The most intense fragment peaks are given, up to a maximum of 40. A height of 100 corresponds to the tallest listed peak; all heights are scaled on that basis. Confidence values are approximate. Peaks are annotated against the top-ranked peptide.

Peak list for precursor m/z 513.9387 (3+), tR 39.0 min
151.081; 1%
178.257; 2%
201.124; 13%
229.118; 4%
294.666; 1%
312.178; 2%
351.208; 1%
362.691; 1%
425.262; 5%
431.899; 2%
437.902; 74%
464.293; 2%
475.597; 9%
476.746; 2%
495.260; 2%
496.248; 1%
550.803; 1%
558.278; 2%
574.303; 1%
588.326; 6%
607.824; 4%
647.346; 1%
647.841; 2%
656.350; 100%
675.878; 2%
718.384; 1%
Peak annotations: 312.178 = y2 | 425.262 = y3 | 588.326 = y4 | 294.666 = y4^2+ | 351.208 = y5^2+ | 550.803 = y8^2+ | 607.824 = y9^2+ | 656.350 = y10^2+ | 437.902 = y10^3+ | 475.597 = y11^3+ | 229.118 = b2 | 476.746 = b8^2+ | 558.278 = b9^2+ | 647.346 = y10-H2O^2+ | 647.841 = y10-NH3^2+ | 201.124 = a2
Suggested sequence: DLPNNRELYIHR
P(correct): 99%
Could also be: none close
Modified residues: none
Molecular formula: C67H106N22O20
Calculated mass: 1538.7954 Da
Matched intensity: 93%
Backbone bonds with an ion: 8 of 11
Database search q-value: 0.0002
Precursor neutral mass: 1538.794 Da
Residues the ladder does not order: N5-E7, H11-R12

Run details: Organism of origin: Homo sapiens. Recorded for this sample: material: brain tumor tissue; clinical group: medulloblastoma; extract: HLA class I immunoprecipitation (W6/32). Note that the peptides were measured with no protease digestion. Instrument: Orbitrap Fusion Lumos, CID.